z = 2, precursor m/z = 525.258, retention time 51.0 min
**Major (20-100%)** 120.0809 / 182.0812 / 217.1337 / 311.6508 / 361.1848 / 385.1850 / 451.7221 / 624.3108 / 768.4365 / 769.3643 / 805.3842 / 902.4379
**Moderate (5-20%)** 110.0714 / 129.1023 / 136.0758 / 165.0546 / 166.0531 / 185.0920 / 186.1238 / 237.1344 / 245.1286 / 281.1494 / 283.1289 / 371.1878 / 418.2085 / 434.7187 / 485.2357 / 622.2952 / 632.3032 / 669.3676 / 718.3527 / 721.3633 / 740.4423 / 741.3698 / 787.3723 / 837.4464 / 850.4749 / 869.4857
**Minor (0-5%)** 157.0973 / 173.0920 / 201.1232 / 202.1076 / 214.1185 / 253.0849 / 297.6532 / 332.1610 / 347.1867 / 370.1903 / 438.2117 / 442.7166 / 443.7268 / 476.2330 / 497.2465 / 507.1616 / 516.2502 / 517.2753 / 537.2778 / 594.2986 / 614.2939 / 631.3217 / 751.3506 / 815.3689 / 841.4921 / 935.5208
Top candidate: FPSSNVHVY, probability 99%
Elemental formula: C49H68N12O14; Calculated monoisotopic mass: 1048.4978 Da; Share of listed intensity explained: 65%; Backbone bonds with an ion: 8 of 8; From protein: DnaJ homolog subfamily B member 12 (DNAJB12, Q9NXW2); Position in protein: 212-220; Organism: Homo sapiens; Measured neutral mass: 1048.501 Da; Order not fixed by the main ion series: none
Peak identities: imm H 110.07, imm F 120.08, imm Y 136.08, internal PS-CO 157.10, y1 182.08, internal PS 185.09, internal NV-CO 186.12, internal NV 214.12, a2 217.13, internal VH 237.13, b2 245.13, y2 281.15, b3 332.16, b7(2+) 385.19, y3 418.21, b8(2+) 434.72, internal SNVH 438.21, y8-H2O(2+) 442.72, y8(2+) 451.72, internal PSSNV 485.24, precursor-H2O(2+) 516.25, y4 517.28, b6-H2O 614.29, internal PSSNVH 622.30, y5 631.32, b6 632.30, y6 718.35, a7 741.37, b7-H2O 751.35, b7 769.36, y7-H2O 787.37, y7 805.38, y8 902.44

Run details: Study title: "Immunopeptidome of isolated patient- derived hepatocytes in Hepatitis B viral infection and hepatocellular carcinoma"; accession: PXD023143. Sample organism: Homo sapiens. Sample details: extract: HLA-I bound peptides (immunoprecipitation). Take into account that no protease digestion was applied to these peptides. Instrument = Orbitrap Fusion Lumos; fragmentation = HCD.